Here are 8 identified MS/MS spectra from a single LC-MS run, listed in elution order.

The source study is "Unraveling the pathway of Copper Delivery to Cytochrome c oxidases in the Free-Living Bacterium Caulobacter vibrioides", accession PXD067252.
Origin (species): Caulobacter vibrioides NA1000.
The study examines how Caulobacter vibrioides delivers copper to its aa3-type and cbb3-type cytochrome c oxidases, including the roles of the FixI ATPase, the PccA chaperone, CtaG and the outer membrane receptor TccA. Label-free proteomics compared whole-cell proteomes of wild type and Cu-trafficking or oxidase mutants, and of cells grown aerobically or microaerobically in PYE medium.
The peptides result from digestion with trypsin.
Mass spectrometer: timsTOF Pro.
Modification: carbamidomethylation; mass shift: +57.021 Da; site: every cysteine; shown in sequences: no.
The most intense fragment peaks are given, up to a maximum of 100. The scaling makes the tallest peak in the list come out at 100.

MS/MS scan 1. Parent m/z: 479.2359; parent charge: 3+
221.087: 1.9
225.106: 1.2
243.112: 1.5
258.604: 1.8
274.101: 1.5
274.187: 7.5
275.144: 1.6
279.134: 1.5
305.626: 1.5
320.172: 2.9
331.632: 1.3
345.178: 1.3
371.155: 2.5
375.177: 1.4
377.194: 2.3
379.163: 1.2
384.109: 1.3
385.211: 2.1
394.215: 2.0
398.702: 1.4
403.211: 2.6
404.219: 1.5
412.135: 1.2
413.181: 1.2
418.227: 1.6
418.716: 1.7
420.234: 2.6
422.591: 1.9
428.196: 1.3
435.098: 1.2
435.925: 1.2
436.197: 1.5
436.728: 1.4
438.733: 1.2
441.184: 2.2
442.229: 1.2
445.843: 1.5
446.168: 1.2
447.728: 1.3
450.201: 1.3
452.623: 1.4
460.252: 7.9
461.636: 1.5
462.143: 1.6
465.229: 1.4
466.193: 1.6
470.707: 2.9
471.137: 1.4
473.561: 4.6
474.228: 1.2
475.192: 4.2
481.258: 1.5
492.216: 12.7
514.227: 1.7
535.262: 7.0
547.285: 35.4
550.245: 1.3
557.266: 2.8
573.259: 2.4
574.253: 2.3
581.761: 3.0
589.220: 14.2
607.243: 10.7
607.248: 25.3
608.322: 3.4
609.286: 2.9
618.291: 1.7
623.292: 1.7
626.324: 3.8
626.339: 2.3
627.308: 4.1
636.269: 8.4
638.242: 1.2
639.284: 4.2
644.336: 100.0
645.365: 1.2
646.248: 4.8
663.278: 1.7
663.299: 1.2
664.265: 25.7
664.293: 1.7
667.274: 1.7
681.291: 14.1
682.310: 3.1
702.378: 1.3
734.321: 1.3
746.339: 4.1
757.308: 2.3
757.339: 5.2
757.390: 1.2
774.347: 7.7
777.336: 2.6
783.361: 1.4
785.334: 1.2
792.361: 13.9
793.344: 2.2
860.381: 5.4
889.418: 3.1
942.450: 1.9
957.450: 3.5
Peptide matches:
* RYGDDGKPSGEVR (confidence 0.99)
Monoisotopic mass: 1434.6852 Da; Error: +0.5 ppm; Intensity explained: 57%; Cleavages seen: 9 of 12; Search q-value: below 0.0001; From protein: NAD-specific glutamate dehydrogenase GdhZ (gdhZ, A0A0H3C571)
What each peak is: 644.336: y6 | 547.285: y5 | 664.265: b6 | 607.248: b5 | 792.361: b7 | 492.216: b4 | 460.252: y4 | 774.347: b7-H2O | 274.187: y2 | 473.561: prec-NH3+++ | 475.192: b4-NH3 | 627.308: y6-NH3 | 626.324: y6-H2O | 889.418: b8 | 581.761: b11++ | 320.172: b2 | 371.155: int. PSGE | 377.194: b3 | 274.101: int. SGE

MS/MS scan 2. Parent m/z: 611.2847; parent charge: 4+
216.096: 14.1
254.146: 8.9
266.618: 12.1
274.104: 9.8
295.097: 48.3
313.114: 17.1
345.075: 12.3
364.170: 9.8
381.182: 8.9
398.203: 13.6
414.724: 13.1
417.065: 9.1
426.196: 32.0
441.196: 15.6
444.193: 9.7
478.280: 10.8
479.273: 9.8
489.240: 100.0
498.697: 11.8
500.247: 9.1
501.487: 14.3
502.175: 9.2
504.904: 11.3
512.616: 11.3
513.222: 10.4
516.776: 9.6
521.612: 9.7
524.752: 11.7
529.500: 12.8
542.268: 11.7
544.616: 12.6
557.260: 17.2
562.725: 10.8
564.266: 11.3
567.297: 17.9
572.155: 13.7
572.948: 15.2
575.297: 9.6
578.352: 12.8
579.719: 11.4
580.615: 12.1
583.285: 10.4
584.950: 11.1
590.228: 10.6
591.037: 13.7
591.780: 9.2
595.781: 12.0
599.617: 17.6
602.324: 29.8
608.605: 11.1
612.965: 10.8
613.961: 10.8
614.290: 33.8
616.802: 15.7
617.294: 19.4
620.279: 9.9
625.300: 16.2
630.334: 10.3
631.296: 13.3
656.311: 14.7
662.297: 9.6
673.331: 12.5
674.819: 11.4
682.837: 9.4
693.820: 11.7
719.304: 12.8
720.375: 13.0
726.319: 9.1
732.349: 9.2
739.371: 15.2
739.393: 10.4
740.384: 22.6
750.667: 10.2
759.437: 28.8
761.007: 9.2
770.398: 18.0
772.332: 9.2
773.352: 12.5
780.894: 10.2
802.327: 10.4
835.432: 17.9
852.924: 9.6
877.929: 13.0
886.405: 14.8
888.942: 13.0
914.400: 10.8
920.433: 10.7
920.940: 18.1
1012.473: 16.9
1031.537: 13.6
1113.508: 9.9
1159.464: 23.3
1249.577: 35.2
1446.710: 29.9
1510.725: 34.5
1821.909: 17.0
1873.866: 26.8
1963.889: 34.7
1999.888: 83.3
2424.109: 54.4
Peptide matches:
* QSNLCSEIM(ox)LHTGTDHLGQER (confidence 0.99)
Monoisotopic mass: 2441.1064 Da; Error: +1.4 ppm; Intensity explained: 31%; Cleavages seen: 10 of 20; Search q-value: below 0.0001; From protein: Ribonucleoside-diphosphate reductase (CCNA_03607, A0A0H3CC10)
What each peak is: 489.240: y4 | 1999.888: y17 | 1510.725: y13 | 426.196: b4-NH3 | 1446.710: y13-CH4SO | 602.324: y5 | 617.294: y11-NH3++ | 920.940: y16++ isotope | 557.260: y10++ | 313.114: b3-NH3 | 1012.473: y9 | 616.802: y11-H2O++ | 216.096: b2 | 673.331: y12-H2O++ | 584.950: y15+++ | 613.961: y16+++ | 914.400: b8-H2O | 920.433: y16++ | 739.393: y6 | 1113.508: y10 | 274.104: int. GTD

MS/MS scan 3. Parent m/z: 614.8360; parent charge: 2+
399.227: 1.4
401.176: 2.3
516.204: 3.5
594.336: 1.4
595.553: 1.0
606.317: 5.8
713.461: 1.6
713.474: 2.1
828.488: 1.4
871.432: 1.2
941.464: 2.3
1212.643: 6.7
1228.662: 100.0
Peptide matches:
* REDDALLGAIR (confidence 0.90)
Monoisotopic mass: 1227.6571 Da; Error: +0.2 ppm; Intensity explained: 89%; Cleavages seen: 3 of 10; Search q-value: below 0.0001; From protein: Ribosomal-protein-S5-alanine acetyltransferase (CCNA_03508, A0A0H3CF45)
What each peak is: 1228.662: prec | 606.317: prec-NH3++ | 516.204: b4 | 401.176: b3 | 941.464: b9 | 713.461: y7 | 828.488: y8

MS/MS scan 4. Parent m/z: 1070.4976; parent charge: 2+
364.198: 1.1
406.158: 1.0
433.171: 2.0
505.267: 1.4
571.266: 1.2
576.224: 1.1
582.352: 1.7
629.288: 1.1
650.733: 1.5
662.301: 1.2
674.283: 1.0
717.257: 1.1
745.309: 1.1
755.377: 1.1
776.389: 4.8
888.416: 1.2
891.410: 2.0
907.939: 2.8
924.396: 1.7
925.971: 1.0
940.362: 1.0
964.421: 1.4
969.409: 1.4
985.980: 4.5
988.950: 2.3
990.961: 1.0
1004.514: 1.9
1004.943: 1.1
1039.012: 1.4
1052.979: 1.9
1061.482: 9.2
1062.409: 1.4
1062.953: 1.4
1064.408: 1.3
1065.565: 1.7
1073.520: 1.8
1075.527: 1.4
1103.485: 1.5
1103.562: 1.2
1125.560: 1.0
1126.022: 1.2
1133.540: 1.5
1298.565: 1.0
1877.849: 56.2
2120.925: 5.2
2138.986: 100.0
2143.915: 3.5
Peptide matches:
* YVPGGTDM(ox)VAELDSTAENVR (confidence 0.90)
Monoisotopic mass: 2138.9790 Da; Error: +0.8 ppm; Intensity explained: 33%; Cleavages seen: 6 of 19; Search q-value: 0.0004; From protein: D-cysteine desulfhydrase (CCNA_02112, A0A0H3CB47)
What each peak is: 1877.849: y18 | 1061.482: prec-H2O++ | 776.389: y7 | 988.950: y19++ | 433.171: int. DM(ox)VA | 891.410: y8 | 1004.514: y9 | 1133.540: y10

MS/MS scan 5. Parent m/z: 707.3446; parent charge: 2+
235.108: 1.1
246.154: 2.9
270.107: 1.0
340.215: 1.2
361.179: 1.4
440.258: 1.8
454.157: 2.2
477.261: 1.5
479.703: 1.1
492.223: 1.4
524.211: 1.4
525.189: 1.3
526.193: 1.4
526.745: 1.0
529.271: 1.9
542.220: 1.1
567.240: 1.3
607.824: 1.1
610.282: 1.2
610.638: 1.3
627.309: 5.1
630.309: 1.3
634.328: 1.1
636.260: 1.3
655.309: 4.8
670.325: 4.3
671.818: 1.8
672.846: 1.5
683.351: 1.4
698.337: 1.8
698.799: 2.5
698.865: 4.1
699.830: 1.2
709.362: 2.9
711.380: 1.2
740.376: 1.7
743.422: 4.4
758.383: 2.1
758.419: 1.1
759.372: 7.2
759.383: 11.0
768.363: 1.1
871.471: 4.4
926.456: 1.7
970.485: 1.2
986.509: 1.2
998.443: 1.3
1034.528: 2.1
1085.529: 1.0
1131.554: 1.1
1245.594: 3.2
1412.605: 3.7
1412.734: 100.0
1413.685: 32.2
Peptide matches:
* APDGSNLPGLMDAR (confidence 0.90)
Monoisotopic mass: 1412.6718 Da; Error: +2.0 ppm; Intensity explained: 29%; Cleavages seen: 8 of 13; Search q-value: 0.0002; From protein: ORF6N domain protein (CCNA_03466, A0A0H3CDC7)
What each peak is: 1413.685: prec | 759.383: y7 | 627.309: a7 | 655.309: b7 | 1245.594: y12 | 246.154: y2 | 698.337: prec-H2O++ | 671.818: y13++ | 361.179: y3 | 492.223: y4 | 524.211: b6-H2O | 525.189: b6-NH3 | 986.509: y9 | 542.220: b6

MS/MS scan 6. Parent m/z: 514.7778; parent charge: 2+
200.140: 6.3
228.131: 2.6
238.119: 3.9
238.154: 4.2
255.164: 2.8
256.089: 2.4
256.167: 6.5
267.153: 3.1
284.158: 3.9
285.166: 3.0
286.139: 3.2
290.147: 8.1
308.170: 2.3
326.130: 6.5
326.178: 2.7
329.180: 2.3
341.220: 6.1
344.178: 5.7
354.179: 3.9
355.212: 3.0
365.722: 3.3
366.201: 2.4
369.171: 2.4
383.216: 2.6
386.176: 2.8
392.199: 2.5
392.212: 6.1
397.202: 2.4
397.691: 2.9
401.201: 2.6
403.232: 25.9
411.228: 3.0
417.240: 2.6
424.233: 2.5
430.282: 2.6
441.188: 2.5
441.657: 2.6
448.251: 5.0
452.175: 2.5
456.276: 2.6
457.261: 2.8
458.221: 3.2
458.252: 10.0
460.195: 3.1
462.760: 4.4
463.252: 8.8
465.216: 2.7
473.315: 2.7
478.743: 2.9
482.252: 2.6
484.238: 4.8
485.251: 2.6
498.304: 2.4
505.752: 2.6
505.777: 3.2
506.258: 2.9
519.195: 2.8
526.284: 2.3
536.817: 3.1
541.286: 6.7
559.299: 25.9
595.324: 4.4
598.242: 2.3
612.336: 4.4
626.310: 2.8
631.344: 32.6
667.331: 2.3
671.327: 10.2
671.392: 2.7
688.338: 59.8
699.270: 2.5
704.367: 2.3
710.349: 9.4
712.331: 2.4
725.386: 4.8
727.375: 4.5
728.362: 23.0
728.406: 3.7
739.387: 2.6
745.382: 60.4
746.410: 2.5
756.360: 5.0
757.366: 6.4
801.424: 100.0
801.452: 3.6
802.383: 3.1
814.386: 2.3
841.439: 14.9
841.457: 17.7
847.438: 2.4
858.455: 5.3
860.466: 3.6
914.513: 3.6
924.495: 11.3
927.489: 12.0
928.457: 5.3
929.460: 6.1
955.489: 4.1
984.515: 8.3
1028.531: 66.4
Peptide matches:
* NILETWPR (confidence 0.98)
Monoisotopic mass: 1027.5451 Da; Error: -3.9 ppm; Intensity explained: 31%; Cleavages seen: 5 of 7; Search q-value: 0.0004; From protein: NAD-specific glutamate dehydrogenase GdhZ (gdhZ, A0A0H3C571)
What each peak is: 801.424: y6 | 688.338: y5 | 559.299: y4 | 671.327: y5-NH3 | 458.252: y3 | 541.286: y4-H2O | 200.140: a2 | 392.212: y6-H2O++ | 341.220: b3 | 914.513: y7 | 505.777: prec-H2O++ | 506.258: prec-NH3++ | 739.387: b6-H2O | 228.131: b2

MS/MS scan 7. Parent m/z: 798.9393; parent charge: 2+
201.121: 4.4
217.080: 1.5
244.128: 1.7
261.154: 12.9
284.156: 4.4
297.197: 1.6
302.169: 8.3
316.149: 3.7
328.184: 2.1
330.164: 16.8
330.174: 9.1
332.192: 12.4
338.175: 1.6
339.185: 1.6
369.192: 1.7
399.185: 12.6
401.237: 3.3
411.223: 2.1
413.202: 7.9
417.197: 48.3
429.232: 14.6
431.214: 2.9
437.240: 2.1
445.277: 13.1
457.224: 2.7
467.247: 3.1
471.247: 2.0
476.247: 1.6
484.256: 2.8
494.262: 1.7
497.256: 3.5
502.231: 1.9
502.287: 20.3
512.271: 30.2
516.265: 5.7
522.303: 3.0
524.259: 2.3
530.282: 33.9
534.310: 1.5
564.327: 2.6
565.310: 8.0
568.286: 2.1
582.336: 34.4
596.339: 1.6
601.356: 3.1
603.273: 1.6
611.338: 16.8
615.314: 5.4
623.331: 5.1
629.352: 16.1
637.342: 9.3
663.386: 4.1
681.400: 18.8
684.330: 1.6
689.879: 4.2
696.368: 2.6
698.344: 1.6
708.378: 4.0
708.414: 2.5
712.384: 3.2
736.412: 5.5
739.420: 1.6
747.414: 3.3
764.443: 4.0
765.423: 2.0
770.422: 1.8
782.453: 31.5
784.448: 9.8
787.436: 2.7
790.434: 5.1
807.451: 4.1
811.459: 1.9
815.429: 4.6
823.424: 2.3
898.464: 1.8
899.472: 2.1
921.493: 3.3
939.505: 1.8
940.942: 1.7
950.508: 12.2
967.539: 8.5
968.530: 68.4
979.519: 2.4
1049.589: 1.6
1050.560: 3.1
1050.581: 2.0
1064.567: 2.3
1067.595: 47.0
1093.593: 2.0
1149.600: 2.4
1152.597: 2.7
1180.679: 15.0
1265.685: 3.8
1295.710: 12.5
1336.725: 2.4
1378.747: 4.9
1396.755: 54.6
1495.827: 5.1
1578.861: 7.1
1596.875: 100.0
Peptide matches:
* TVTDIVWTVHLANK (confidence 0.99)
Monoisotopic mass: 1595.8671 Da; Error: -1.9 ppm; Intensity explained: 81%; Cleavages seen: 12 of 13; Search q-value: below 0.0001; From protein: L-lysine 6-oxidase (CCNA_00591, A0A0H3C436)
What each peak is: 1596.875: prec | 968.530: y8 | 1396.755: y12 | 417.197: b4 | 1067.595: y9 | 582.336: y5 | 530.282: b5 | 782.453: y7 | 512.271: b5-H2O | 502.287: a5 | 681.400: y6 | 330.164: int. TDI | 611.338: b6-H2O | 629.352: b6 | 1180.679: y10 | 429.232: int. VTDI | 445.277: y4 | 261.154: y2 | 399.185: b4-H2O | 1295.710: y11 | 332.192: y3 | 950.508: y8-H2O | 302.169: b3 | 565.310: y5-NH3 | 1495.827: y13 | 790.434: prec-NH3++ | 1378.747: y12-H2O | 815.429: b7 | 201.121: b2 | 284.156: b3-H2O | 689.879: y12-H2O++ | 764.443: y7-H2O | 1265.685: b11 | 316.149: int. VTD | 601.356: a6 | 787.436: a7 | 1152.597: b10 | 1336.725: b12 | 524.259: int. WTVH | 328.184: int. DIV | 1050.581: y9-NH3 | 765.423: y7-NH3 | 898.464: b8-H2O | 244.128: y2-NH3 | 1049.589: y9-H2O | 739.420: y13-H2O++ | 534.310: y9++ | 217.080: int. TD

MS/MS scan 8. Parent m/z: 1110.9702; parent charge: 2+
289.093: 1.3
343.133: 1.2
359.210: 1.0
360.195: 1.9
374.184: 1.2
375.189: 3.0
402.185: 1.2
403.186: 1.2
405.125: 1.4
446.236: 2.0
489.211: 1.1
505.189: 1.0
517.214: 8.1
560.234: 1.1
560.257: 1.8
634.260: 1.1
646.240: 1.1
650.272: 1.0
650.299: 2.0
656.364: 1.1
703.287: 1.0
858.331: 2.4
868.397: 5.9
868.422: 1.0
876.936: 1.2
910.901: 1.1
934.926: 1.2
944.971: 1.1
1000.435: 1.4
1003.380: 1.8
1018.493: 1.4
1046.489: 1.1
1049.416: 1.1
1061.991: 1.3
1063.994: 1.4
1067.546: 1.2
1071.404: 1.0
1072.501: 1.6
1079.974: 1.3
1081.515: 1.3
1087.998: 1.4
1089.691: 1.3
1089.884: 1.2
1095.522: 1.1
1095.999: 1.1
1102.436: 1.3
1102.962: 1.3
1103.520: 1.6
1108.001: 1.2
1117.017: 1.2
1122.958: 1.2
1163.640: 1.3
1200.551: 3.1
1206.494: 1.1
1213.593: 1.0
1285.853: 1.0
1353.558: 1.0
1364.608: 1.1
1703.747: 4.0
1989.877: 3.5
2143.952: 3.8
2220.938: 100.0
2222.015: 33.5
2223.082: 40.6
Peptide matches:
* ACGIDPDEYQGFAFGM(ox)GVDR (confidence 0.90)
Monoisotopic mass: 2219.9252 Da; Error: +0.3 ppm; Intensity explained: 50%; Cleavages seen: 11 of 19; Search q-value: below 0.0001; From protein: Phenylalanine--tRNA ligase alpha subunit (pheS, B8H307)
What each peak is: 2220.938: prec | 517.214: b5 | 868.397: y8 | 1989.877: y18 | 1200.551: y11 | 858.331: b8 | 446.236: y4 | 650.299: y6 | 1003.380: b9-H2O | 1072.501: y10 | 289.093: b3 | 1102.436: prec-NH3++ | 402.185: b4 | 1206.494: b11 | 1353.558: b12